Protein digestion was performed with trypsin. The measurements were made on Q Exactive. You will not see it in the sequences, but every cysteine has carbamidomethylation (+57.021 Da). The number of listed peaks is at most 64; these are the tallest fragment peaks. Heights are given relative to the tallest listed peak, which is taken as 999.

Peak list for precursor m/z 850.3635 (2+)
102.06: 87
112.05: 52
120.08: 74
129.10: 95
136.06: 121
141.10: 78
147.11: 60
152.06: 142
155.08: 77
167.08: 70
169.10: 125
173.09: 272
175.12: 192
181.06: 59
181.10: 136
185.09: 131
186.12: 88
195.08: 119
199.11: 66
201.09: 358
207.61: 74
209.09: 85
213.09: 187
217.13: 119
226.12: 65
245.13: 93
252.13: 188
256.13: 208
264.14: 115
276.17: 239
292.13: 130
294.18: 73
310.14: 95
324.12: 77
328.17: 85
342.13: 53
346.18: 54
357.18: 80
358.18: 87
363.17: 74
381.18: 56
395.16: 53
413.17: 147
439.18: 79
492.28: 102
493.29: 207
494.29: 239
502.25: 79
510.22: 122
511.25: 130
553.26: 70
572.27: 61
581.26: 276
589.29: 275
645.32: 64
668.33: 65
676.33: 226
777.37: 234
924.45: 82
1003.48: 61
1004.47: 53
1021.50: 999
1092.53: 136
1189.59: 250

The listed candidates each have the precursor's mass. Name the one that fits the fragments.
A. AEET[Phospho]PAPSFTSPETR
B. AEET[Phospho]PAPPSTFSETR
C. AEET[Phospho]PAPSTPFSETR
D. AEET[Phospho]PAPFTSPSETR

D, sequence AEET[Phospho]PAPFTSPSETR. Matched b and y ions by option: 9 for A, 8 for B, 8 for C and 11 for D.

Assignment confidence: 99%
Assigned peaks: 175.12 y1; 276.17 y2; 589.29 y5; 676.33 y6; 777.37 y7; 924.45 y8; 1021.50 y9; 511.25 y9++; 1092.53 y10; 1189.59 y11; 201.09 b2; 572.27 y5-NH3; 1003.48 y9-H2O; 1004.47 y9-NH3; 502.25 y9-H2O++; 413.17 b4-H3PO4; 510.22 b5-H3PO4; 581.26 b6-H3PO4; 173.09 a2; 141.10 internal PA-CO; 167.08 internal SP-H2O; 169.10 internal PA; 185.09 internal SP; 217.13 internal PF-CO; 245.13 internal PF; 328.17 internal PFT-H2O; 346.18 internal PFT; 102.06 Imm-E; 120.08 Imm-F